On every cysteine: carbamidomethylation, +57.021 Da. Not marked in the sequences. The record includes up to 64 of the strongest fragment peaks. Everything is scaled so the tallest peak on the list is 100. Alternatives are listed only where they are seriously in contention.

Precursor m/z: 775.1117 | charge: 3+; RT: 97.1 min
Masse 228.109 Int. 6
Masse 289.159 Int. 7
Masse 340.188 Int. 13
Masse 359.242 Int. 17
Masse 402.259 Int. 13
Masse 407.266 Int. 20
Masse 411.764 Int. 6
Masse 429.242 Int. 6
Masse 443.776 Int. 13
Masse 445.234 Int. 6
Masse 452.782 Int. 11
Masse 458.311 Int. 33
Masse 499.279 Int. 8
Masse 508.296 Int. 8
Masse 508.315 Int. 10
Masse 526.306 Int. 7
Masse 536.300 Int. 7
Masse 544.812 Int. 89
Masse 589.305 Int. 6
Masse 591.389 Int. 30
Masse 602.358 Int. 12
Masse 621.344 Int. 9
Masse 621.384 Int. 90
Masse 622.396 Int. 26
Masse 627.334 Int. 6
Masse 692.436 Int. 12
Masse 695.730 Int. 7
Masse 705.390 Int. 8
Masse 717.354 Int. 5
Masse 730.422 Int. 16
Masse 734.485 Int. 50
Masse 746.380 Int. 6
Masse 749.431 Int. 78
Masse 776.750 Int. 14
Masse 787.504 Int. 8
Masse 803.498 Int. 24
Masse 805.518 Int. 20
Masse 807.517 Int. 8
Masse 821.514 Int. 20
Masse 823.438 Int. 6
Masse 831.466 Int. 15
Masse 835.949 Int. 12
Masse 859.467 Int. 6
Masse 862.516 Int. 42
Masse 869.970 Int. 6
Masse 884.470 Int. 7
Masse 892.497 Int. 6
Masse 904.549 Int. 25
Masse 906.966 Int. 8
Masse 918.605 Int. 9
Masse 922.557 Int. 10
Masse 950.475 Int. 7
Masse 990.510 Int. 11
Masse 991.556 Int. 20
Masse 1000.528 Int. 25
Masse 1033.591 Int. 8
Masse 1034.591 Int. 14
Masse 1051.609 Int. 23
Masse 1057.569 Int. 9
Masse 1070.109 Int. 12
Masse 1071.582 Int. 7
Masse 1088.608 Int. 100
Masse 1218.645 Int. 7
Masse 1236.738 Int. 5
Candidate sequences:
1. LAPPLVTLLSTEPEIQYVALR, very strong
Modifications: none
Formula: C108H179N25O31
Monoisotopic mass: 2322.3199 Da
Mass error: -2.8 ppm
Bond coverage: 12 of 20
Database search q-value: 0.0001
Order not fixed by the main ion series: L1-A2, P3-V6, S10-E12, A19-R21
Interpreted peaks:
Masse 228.109 Int. 6 none
Masse 289.159 Int. 7 none
Masse 340.188 Int. 13 PEI internal
Masse 359.242 Int. 17 y3
Masse 402.259 Int. 13 none
Masse 407.266 Int. 20 PPLV internal
Masse 411.764 Int. 6 none
Masse 429.242 Int. 6 none
Masse 443.776 Int. 13 none
Masse 445.234 Int. 6 none
Masse 452.782 Int. 11 none
Masse 458.311 Int. 33 y4
Masse 499.279 Int. 8 none
Masse 508.296 Int. 8 none
Masse 508.315 Int. 10 PPLVT internal
Masse 526.306 Int. 7 none
Masse 536.300 Int. 7 y9-NH3^2+
Masse 544.812 Int. 89 y9^2+
Masse 589.305 Int. 6 none
Masse 591.389 Int. 30 b6
Masse 602.358 Int. 12 none
Masse 621.344 Int. 9 none
Masse 621.384 Int. 90 y5
Masse 622.396 Int. 26 none
Masse 627.334 Int. 6 none
Masse 692.436 Int. 12 b7
Masse 695.730 Int. 7 none
Masse 705.390 Int. 8 none
Masse 717.354 Int. 5 none
Masse 730.422 Int. 16 none
Masse 734.485 Int. 50 none
Masse 746.380 Int. 6 none
Masse 749.431 Int. 78 y6
Masse 776.750 Int. 14 none
Masse 787.504 Int. 8 b8-H2O
Masse 803.498 Int. 24 none
Masse 805.518 Int. 20 b8
Masse 807.517 Int. 8 none
Masse 821.514 Int. 20 none
Masse 823.438 Int. 6 none
Masse 831.466 Int. 15 none
Masse 835.949 Int. 12 none
Masse 859.467 Int. 6 none
Masse 862.516 Int. 42 y7
Masse 869.970 Int. 6 none
Masse 884.470 Int. 7 none
Masse 892.497 Int. 6 none
Masse 904.549 Int. 25 none
Masse 906.966 Int. 8 none
Masse 918.605 Int. 9 b9
Masse 922.557 Int. 10 none
Masse 950.475 Int. 7 none
Masse 990.510 Int. 11 none
Masse 991.556 Int. 20 y8
Masse 1000.528 Int. 25 none
Masse 1033.591 Int. 8 none
Masse 1034.591 Int. 14 none
Masse 1051.609 Int. 23 none
Masse 1057.569 Int. 9 none
Masse 1070.109 Int. 12 y19^2+
Masse 1071.582 Int. 7 y9-NH3
Masse 1088.608 Int. 100 y9
Masse 1218.645 Int. 7 none
Masse 1236.738 Int. 5 none

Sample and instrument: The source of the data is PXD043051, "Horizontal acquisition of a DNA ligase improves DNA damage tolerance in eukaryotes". organism=Adineta vaga. The sample: material: whole animal soluble protein extract. Proteins were cut into peptides with trypsin. The experiment used timsTOF Pro as its mass spectrometer.